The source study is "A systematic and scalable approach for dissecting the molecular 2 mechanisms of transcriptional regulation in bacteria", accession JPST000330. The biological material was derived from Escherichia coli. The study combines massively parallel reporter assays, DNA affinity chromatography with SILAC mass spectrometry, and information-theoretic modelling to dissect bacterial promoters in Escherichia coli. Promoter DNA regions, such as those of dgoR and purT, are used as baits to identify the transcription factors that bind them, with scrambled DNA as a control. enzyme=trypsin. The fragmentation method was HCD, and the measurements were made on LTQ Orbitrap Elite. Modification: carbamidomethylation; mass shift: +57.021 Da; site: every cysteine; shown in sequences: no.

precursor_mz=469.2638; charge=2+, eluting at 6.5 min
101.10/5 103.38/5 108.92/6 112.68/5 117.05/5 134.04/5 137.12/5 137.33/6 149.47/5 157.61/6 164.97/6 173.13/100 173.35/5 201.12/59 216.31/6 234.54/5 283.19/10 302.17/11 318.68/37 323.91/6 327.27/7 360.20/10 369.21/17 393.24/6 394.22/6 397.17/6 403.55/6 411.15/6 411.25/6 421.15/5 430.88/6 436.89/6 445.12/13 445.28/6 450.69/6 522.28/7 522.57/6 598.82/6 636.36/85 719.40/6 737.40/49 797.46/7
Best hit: SLTPQQQK[Label:13C(6)15N(2)] (confidence 98%)
Elemental formula: C33[13C]6H68N10[15N]2O14
Precursor mass error: +1.1 ppm
Backbone bonds with an ion: 4 of 7
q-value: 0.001
Protein: Phosphate starvation-inducible protein PsiF (psiF, P0AFM4)
Position in protein: 69-76
Measured neutral mass: 936.513 Da
Order not fixed by the main ion series: S1-L2, P4-Q5, Q7-K8
Matched peaks:
101.10/5[none] 103.38/5[none] 108.92/6[none] 112.68/5[none] 117.05/5[none] 134.04/5[none] 137.12/5[y1-H2O] 137.33/6[none] 149.47/5[none] 157.61/6[none] 164.97/6[none] 173.13/100[a2] 173.35/5[none] 201.12/59[b2] 216.31/6[none] 234.54/5[none] 283.19/10[y2] 302.17/11[b3] 318.68/37[y5^2] 323.91/6[none] 327.27/7[none] 360.20/10[y6-H2O^2] 369.21/17[y6^2] 393.24/6[y3-H2O] 394.22/6[y3-NH3] 397.17/6[none] 403.55/6[none] 411.15/6[none] 411.25/6[y3] 421.15/5[none] 430.88/6[none] 436.89/6[none] 445.12/13[none] 445.28/6[none] 450.69/6[none] 522.28/7[y4-NH3] 522.57/6[none] 598.82/6[none] 636.36/85[y5] 719.40/6[y6-H2O] 737.40/49[y6] 797.46/7[none]